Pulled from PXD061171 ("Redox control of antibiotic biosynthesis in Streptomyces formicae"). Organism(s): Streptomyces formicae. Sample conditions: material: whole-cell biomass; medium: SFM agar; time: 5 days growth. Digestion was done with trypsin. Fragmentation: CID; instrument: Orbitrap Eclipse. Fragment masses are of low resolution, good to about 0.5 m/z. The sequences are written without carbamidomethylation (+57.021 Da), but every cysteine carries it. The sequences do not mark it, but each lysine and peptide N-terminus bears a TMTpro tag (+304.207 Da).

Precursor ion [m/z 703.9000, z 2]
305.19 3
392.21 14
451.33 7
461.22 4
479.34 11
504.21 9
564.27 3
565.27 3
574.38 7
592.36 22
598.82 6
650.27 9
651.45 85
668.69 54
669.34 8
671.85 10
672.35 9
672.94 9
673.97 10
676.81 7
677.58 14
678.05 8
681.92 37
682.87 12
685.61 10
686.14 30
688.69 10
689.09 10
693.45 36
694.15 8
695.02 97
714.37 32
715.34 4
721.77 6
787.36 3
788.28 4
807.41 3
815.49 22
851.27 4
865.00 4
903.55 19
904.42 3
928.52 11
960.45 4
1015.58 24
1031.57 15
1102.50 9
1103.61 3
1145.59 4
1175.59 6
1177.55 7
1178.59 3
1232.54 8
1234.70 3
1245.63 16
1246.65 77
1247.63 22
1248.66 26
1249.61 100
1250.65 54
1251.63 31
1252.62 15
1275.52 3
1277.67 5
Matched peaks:
m/z 504.21: y(5)
m/z 714.37: y(7)
m/z 815.49: y(8)
m/z 928.52: y(9)
m/z 1015.58: y(10)
m/z 392.21: b(1)
m/z 479.34: b(2)
m/z 592.36: b(3)
m/z 693.45: b(4)
m/z 903.55: b(6)
m/z 960.45: b(7)
m/z 1031.57: b(8)
m/z 1145.59: b(9)
m/z 1232.54: b(10)
m/z 461.22: b(2)-H2O
m/z 574.38: b(3)-H2O
m/z 451.33: a(2)
m/z 564.27: a(3)
m/z 695.02: p-H2O++
m/z 715.34: y(7) M+1
m/z 904.42: b(6) M+1
Leading candidate: SSITPIGANSR
Confidence: firm, 99%
Molecular formula: C53[13C]7H104N16[15N]2O20
Calculated monoisotopic mass: 1405.7850 Da
Precursor error: +0.3 ppm
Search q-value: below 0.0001
From protein: N-acetylneuraminate synthase (KY5_4998, A0A291QES1)
Position in protein: 2-12
Neutral mass: 1405.785 Da
Order not shown by the fragments: P5-I6